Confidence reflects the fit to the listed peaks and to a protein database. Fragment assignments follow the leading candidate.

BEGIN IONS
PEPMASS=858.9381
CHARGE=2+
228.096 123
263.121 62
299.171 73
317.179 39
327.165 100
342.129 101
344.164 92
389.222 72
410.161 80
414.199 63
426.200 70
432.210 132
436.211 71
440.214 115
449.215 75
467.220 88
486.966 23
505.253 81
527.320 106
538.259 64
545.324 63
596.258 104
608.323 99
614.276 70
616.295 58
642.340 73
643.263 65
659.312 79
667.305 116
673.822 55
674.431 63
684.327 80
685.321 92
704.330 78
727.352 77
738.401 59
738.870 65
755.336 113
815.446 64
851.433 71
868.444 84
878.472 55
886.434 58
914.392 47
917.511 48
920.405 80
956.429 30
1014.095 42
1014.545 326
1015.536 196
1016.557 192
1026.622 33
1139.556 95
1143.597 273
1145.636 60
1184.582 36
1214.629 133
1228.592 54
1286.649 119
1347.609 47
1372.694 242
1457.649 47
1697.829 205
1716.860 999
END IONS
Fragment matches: {"1716.860": "p", "1014.545": "y9", "1143.597": "y10", "1372.694": "y13", "1214.629": "y11", "432.210": "b5", "228.096": "b3-H2O", "527.320": "y5-H2O", "342.129": "int PED", "327.165": "b4-H2O", "685.321": "b8-H2O", "545.324": "y5", "414.199": "b5-H2O", "917.511": "y8", "1457.649": "b15"}
Proposed peptide: SASVSAAEPEDKGDIIK (very strong)
Theoretical neutral mass: 1715.8578 Da; Mass error: +2.3 ppm; Matched intensity: 43%; Bonds covered: 8 of 16; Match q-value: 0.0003; Precursor neutral mass: 1715.862 Da

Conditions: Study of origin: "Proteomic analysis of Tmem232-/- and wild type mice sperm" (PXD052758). Organism(s): Mus musculus. Sample details: material: sperm from caudal epididymis; time: 8 weeks old; multiplexed genotypes: Tmem232 knockout and wild type. The sample was digested using trypsin. Source instrument: timsTOF Pro. These are deconvoluted peaks, so an ion of higher charge, the precursor included, can appear at its 1+ m/z.